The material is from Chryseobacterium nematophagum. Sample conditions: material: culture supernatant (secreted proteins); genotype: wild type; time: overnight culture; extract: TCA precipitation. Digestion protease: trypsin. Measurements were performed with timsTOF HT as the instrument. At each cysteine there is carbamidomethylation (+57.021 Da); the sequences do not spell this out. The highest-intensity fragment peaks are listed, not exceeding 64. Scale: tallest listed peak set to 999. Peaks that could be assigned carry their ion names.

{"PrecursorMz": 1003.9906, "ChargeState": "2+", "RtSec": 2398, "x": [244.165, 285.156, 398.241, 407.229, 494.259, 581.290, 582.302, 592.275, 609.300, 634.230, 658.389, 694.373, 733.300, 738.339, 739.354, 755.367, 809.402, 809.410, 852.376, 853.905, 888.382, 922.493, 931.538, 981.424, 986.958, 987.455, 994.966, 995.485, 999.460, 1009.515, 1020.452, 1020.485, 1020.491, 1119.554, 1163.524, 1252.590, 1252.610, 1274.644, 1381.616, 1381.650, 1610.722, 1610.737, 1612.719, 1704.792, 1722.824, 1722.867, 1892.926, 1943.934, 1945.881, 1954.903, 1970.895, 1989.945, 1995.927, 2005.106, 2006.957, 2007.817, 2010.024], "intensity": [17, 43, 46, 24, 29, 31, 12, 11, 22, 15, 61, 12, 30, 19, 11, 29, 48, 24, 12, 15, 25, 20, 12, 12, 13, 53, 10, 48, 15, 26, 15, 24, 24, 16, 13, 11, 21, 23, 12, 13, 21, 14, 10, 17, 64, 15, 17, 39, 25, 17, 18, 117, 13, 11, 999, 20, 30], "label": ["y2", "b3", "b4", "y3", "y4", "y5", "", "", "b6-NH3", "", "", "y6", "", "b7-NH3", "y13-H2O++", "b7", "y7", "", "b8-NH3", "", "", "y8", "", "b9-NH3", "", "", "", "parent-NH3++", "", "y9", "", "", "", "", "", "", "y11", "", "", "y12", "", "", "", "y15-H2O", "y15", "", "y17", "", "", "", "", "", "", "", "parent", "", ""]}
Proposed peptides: {"NGIINNENESIDLSSYPK": "confident"}
Monoisotopic mass: 2005.9593 Da; Precursor mass error: +3.7 ppm; Intensity explained: 67%; Bond coverage: 13 of 17; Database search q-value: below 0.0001; Source protein: T9SS C-terminal target domain-containing protein (D1632_02840, A0A3M7LHX8); Residues: 670-687; Species: Chryseobacterium nematophagum